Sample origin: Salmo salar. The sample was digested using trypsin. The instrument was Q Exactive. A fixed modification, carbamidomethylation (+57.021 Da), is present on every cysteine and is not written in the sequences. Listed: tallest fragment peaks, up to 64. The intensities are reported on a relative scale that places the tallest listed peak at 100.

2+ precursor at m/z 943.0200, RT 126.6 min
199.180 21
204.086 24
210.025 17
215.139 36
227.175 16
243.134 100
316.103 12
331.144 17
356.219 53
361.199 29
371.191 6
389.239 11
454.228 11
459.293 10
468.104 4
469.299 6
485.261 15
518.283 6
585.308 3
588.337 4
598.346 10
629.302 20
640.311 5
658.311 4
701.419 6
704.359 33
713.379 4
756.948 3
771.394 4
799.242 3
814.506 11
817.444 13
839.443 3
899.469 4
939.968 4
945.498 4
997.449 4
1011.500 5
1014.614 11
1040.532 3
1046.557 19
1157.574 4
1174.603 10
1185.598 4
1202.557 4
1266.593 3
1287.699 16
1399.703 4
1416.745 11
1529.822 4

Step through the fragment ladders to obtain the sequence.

The precursor has m/z 943.0200 and charge 2+, which gives a neutral mass of 1884.025 Da.

We read the y series from the C-terminus, starting from water plus a proton (19.018):
y ion 389.239: +370.221 = a gap of unknown composition
y ion 518.283: +129.044 = E
y ion 704.359: +186.076 = W
y ion 817.444: +113.085 = L/I
y ion 945.498: +128.054 = Q
y ion 1046.557: +101.059 = T
y ion 1174.603: +128.046 = Q
y ion 1287.699: +113.096 = L/I
y ion 1416.745: +129.046 = E
y ion 1529.822: +113.077 = L/I
MH+ - last y ion: 355.21 = a gap of unknown composition

b series, read from the N-terminus, beginning at a proton (1.007):
b2 243.134: +242.127 = a gap consistent with E + L/I, or K + N
b3 356.219: +113.085 = L/I
b4 469.299: +113.080 = L/I
b5 598.346: +129.047 = E

So far the sequence reads <gap 242.127>LLELQTQLWE<gap 370.221>, with masses in place of the unread parts. Any L could be I.

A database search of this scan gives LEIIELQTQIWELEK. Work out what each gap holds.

LE accounts for the 242.127 gap (calc. 242.127).
LEK accounts for the 370.221 gap (calc. 370.222).
Its calculated mass is 1884.024 Da, and the precursor gives 1884.025.

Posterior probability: 99%
Identified fragments:
243.134: b2
356.219: b3
215.139: a2
704.359: y5
199.180: internal II-28
1046.557: y8
227.175: internal II
1287.699: y10
485.261: internal EIIE
817.444: y6
389.239: y3
1416.745: y11
1174.603: y9
598.346: b5
371.191: internal ELQ
469.299: b4
518.283: y4
1157.574: y9-17
945.498: y7
1529.822: y12
1399.703: y11-17